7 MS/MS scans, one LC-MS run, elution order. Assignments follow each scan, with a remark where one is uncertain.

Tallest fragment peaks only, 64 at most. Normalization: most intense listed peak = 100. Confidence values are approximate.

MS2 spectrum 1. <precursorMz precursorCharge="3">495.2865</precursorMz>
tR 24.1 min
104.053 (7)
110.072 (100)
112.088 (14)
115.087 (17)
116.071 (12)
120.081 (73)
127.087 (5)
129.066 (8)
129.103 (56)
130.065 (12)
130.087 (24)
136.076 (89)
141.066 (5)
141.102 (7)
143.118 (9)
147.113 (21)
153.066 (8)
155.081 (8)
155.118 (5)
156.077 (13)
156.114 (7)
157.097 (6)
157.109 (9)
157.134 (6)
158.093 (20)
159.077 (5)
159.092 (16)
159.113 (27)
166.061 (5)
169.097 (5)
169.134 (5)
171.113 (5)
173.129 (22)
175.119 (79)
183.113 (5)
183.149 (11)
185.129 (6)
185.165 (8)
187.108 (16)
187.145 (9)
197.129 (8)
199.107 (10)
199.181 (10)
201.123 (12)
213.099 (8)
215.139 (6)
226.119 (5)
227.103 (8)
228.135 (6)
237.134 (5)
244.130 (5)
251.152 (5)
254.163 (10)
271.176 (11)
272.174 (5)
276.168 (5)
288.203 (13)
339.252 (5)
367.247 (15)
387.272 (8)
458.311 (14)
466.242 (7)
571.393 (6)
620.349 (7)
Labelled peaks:
104.053: imm M
112.088: imm R-NH3
157.109: y1-H2O
158.093: y1-NH3
175.119: y1
237.134: b2-NH3
254.163: b2
271.176: y2-NH3
276.168: b5^2+
288.203: y2
339.252: a3
367.247: b3
387.272: y3
458.311: y4
571.393: y5
620.349: b6-H2O
Sequence: RPLPSSM(ox)QLAVIR [0.99]
Error: +2.4 ppm; Taxon: Homo sapiens; Measured neutral mass: 1482.838 Da; Residues whose order the peaks leave open: R1-P2, P4-S5, S6-Q8

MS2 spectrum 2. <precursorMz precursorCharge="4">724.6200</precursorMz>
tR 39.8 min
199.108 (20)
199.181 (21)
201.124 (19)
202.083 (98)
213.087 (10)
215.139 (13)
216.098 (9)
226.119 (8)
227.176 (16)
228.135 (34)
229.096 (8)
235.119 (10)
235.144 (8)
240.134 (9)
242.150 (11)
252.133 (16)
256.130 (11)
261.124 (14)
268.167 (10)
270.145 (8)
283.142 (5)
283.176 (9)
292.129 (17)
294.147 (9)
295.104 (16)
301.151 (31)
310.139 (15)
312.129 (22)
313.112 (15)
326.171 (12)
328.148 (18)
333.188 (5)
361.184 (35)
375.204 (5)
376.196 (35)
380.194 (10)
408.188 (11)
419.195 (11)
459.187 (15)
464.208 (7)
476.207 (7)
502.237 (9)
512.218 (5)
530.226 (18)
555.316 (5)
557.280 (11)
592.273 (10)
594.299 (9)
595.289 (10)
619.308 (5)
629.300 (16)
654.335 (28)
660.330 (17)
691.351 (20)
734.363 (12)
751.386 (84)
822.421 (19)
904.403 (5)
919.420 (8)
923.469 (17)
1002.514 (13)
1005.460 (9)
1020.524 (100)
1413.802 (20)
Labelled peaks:
199.108: internal PT
202.083: b2
215.139: internal TI
216.098: internal GGT
226.119: internal QP
228.135: internal LN
252.133: internal PTA-H2O
270.145: internal PTA
283.142: b3-H2O
292.129: internal YQ
301.151: b3
310.139: internal PTE-H2O
328.148: internal PTE
333.188: y3
376.196: y7^2+
530.226: internal PTEMA
557.280: y5
592.273: b5
629.300: internal PTEMAV
654.335: y6
734.363: y7-NH3
751.386: y7
822.421: y8
919.420: b8
923.469: y9
1002.514: y10-H2O
1020.524: y10
Sequence: SNVYQPTEMAVVLNGGTIPTAPPSHTGR with an M+1 precursor [0.90]
Taxon: Homo sapiens; Measured neutral mass: 2894.451 Da (M+1 peak); Residues whose order the peaks leave open: S1-N2, Y4-Q5, P6-E8, M9-I18, S24-H25, T26-R28

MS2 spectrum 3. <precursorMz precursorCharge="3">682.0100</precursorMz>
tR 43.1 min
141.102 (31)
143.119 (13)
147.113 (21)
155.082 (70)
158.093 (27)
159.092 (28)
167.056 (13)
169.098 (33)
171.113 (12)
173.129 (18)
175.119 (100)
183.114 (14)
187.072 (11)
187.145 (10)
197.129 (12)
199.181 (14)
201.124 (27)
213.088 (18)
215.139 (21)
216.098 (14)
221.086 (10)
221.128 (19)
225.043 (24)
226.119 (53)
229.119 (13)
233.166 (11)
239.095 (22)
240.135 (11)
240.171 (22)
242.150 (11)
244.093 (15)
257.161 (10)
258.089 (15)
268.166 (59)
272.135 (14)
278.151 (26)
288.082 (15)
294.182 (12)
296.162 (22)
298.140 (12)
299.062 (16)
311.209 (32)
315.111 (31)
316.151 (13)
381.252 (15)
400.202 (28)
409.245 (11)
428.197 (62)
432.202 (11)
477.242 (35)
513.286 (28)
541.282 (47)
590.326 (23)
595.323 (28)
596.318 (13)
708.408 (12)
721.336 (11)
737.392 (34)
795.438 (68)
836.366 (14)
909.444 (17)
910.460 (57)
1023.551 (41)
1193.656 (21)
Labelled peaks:
158.093: y1-NH3
175.119: y1
244.093: internal AN(deam)G
268.166: internal GLP
272.135: y2-NH3
278.151: internal PPT-H2O
288.082: internal N(deam)GD
296.162: internal PPT
315.111: internal PC(cam)G
400.202: a4
409.245: internal LPPT
428.197: b4
477.242: y4
513.286: a5
541.282: b5
590.326: y5
737.392: y6
909.444: y8
Sequence: IPC(cam)GLPPTIAN(deam)GDFISTNR [0.90]
Error: -0.7 ppm; Taxon: Homo sapiens; Measured neutral mass: 2043.008 Da; Residues whose order the peaks leave open: I1-G4, P6-N11, G12-D13, S16-N18

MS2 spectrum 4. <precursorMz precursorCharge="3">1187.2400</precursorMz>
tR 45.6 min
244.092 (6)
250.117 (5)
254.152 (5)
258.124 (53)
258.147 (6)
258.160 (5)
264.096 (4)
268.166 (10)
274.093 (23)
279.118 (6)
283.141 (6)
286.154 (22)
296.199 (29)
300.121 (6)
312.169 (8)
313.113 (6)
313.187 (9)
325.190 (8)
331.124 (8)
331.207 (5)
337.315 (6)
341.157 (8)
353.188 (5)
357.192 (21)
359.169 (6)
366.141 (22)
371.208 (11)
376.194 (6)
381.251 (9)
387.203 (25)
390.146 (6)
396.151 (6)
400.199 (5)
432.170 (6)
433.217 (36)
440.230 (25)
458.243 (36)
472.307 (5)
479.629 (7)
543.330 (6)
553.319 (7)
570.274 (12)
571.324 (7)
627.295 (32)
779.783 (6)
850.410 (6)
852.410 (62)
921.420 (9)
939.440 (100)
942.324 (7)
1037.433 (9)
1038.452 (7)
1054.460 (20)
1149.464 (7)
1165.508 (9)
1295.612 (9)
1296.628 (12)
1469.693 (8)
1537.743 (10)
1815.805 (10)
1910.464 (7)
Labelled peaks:
244.092: internal QD
258.124: internal WA
258.160: internal VW-CO
283.141: internal PQG
286.154: internal VW
296.199: b3-H2O
300.121: internal DSP
313.113: internal SQD-H2O
313.187: internal ALQ
331.124: internal SQD
357.192: internal VWA
359.169: y3-NH3
371.208: internal WAL
376.194: y3
387.203: internal TVW
390.146: internal C(cam)TQ
432.170: internal TSQD
433.217: y4
458.243: internal TVWA
543.330: a5
553.319: b5-H2O
570.274: y5
571.324: b5
627.295: y6
850.410: y15^2+
852.410: y8
921.420: y9-H2O
939.440: y9
1037.433: y10-NH3
1054.460: y10
1165.508: y11-NH3
1295.612: y12
Sequence: ITVWALQLTSQDC(cam)TQNYLQLQDSPQGHGNSR with an M+1 precursor [0.65]; or ITVWALQLTSQDC(cam)TQN(deam)YLQLQDSPQGHGNSR [0.10]
Measured neutral mass: 3558.698 Da (M+1 peak)

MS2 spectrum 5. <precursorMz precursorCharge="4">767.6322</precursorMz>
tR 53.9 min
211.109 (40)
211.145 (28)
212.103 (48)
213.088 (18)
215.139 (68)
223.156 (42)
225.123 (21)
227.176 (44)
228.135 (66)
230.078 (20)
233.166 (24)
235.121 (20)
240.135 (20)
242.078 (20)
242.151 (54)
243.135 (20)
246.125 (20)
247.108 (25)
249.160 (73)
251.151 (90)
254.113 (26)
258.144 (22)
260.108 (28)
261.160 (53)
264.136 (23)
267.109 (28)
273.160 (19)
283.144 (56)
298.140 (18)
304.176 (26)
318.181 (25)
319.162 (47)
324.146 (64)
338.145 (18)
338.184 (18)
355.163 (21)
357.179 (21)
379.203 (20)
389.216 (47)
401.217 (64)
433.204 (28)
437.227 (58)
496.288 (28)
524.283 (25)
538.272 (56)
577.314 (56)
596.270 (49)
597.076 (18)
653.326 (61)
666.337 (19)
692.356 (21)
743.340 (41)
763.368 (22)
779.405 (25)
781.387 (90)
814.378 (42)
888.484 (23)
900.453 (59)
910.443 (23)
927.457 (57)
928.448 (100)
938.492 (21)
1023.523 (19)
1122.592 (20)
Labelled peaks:
240.135: internal SGI-H2O
258.144: internal SGI
318.181: internal GFI
319.162: y3
338.145: internal HEA
338.184: internal SLH
389.216: internal FIQ
433.204: y4
437.227: internal IWH
496.288: a5
524.283: b5
596.270: y5
653.326: b6
743.340: y6
763.368: precursor-NH3^4+
781.387: b8
814.378: y7
900.453: b17-H2O^2+
910.443: b9-H2O
927.457: y8
928.448: b9
1023.523: b10-H2O
Sequence: SVSLHEAGFIQYLDSGIWHLAFYNDGK [0.90]
Error: +3.9 ppm; Taxon: Homo sapiens; Measured neutral mass: 3066.500 Da; Residues whose order the peaks leave open: S1-H5, A7-G8, I10-H19, D25-K27

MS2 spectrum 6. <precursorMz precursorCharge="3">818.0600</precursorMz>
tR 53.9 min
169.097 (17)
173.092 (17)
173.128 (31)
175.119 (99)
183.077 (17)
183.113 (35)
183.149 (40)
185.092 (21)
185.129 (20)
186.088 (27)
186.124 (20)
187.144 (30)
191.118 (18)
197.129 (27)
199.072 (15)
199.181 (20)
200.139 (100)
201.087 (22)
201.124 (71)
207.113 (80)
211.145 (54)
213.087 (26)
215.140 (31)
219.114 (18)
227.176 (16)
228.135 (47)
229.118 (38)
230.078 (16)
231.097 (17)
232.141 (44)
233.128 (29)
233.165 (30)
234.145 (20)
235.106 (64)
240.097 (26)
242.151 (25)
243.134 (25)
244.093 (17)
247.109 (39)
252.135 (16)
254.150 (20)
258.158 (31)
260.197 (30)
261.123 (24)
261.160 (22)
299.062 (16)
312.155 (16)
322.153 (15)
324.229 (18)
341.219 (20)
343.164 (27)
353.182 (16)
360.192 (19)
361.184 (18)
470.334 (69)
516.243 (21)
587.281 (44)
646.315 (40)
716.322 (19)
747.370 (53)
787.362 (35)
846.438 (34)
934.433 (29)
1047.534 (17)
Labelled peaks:
175.119: y1
186.088: b2
232.141: y2
240.097: b3-NH3
361.184: y3
646.315: y6
747.370: y7
846.438: y8
Sequence: NAADM(ox)VLLDDNFASIVTGVEEGR [0.90]
Error: -0.2 ppm; Taxon: Homo sapiens; Measured neutral mass: 2451.158 Da; Residues whose order the peaks leave open: N1-A2, A3-I15, G18-E20

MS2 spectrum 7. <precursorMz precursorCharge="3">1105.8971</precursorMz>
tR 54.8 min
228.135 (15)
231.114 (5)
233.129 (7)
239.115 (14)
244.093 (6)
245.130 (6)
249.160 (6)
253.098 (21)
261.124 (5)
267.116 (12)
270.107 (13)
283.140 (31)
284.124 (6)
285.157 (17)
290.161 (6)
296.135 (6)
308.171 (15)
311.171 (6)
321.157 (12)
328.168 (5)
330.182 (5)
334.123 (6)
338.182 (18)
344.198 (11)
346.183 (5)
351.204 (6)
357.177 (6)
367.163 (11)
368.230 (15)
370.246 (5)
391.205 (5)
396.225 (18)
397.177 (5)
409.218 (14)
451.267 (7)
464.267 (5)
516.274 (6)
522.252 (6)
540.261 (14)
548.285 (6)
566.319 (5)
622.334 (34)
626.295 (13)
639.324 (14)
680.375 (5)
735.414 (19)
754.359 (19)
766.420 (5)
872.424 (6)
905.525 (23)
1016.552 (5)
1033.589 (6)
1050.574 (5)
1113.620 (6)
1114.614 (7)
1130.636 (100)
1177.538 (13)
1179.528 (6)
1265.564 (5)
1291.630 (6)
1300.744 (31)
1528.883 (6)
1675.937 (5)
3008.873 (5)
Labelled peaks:
228.135: internal NL
239.115: internal HT
270.107: internal DGP
283.140: internal PQG
284.124: internal PDA
285.157: internal LGN
290.161: b3-H2O
296.135: internal GHT
308.171: b3
321.157: y2-NH3
334.123: internal WM(ox)
338.182: y2
391.205: b4-H2O
396.225: internal GLPQ
409.218: b4
451.267: y3
522.252: b5-H2O
540.261: b5
548.285: y4-NH3
622.334: y5
639.324: b6
735.414: y6
754.359: b7
905.525: y8
1016.552: y9-NH3
1033.589: y9
1113.620: y10-NH3
1114.614: y10-NH3 isotope
1130.636: y10
1177.538: b12-H2O
1300.744: y12
Sequence: LGHTMVDGPDATLWM(ox)FGGLGLPQGLLGNLYR [0.90]
Error: +3.4 ppm; Taxon: Homo sapiens; Measured neutral mass: 3314.669 Da; Residues whose order the peaks leave open: L1-H3, G8-L19, G20-L21, G24-L25, G27-N28, Y30-R31

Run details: The sample was obtained from Homo sapiens. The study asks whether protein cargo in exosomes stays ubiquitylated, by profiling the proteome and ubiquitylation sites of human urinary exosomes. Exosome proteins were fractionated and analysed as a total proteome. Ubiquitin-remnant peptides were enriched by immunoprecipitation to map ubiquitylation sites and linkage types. Recorded for this sample: material: urinary exosomes. The digest was prepared with trypsin. These are HCD spectra.